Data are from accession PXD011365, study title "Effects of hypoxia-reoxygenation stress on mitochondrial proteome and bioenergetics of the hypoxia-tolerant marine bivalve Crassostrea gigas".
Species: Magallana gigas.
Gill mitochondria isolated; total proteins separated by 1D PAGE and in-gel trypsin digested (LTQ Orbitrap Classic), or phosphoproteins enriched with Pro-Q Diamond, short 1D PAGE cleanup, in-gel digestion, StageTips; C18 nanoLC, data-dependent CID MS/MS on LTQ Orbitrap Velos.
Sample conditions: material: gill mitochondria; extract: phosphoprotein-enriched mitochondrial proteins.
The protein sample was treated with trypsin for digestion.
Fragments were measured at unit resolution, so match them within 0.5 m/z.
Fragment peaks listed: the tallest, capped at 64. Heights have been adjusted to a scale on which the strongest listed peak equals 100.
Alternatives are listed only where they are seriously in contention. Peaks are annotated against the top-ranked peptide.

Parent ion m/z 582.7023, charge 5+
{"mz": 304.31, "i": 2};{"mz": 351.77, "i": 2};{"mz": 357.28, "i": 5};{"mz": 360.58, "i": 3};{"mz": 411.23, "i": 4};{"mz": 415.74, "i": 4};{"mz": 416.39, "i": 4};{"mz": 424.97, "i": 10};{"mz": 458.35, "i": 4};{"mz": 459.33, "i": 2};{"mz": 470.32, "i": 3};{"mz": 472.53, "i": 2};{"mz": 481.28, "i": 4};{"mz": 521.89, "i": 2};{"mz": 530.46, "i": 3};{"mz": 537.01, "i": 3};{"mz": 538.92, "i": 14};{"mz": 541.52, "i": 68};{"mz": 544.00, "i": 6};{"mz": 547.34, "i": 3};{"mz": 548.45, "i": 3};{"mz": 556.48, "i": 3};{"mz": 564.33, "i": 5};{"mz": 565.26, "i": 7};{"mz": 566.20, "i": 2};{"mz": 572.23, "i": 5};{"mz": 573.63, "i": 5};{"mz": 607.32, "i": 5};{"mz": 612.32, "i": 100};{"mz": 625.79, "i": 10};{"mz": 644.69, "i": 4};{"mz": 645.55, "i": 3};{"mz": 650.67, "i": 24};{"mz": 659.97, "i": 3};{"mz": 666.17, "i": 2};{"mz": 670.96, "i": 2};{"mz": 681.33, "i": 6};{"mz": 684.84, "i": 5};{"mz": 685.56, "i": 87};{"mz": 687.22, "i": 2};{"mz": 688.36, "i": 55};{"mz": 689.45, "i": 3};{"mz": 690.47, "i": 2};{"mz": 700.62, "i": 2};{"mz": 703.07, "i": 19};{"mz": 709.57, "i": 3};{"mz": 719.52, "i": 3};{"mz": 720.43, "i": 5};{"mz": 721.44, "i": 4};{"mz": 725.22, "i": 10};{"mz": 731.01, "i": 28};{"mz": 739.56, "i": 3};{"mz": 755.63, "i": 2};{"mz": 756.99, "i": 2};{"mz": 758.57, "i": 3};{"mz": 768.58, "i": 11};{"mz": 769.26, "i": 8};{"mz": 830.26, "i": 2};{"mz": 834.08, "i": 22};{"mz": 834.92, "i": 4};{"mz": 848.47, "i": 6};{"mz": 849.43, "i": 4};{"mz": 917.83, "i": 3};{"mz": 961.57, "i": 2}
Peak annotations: 357.28 [y3+ +LPK]; 541.52 [y13+++]; 612.32 [y15+++ +PD]; 650.67 [y16+++ +D]; 688.36 [y17+++ +I]; 731.01 [y18+++ +Q]; 768.58 [y19+++ +L]; 834.08 [y21+++ +PV]; 411.23 [b4+]; 607.32 [b6+ +PV]; 720.43 [b7+ +L]; 848.47 [b8+ +Q]; 424.97 [b8++]; 961.57 [b9+ +I]; 538.92 [b10++ +D]; 849.43 [b8+ iso1]
Candidates:
1. TATHPVLQIDPDFREFLERDGDLPK, 0.99
Elemental formula: C130H201N35O41
Calculated mass: 2908.4719 Da
Precursor error: +1.1 ppm
Explained intensity: 57%
Cleavages seen: 8 of 24
Order not fixed by the main ion series: T1-H4, P5-V6, P11-D12, F13-D22, L23-K25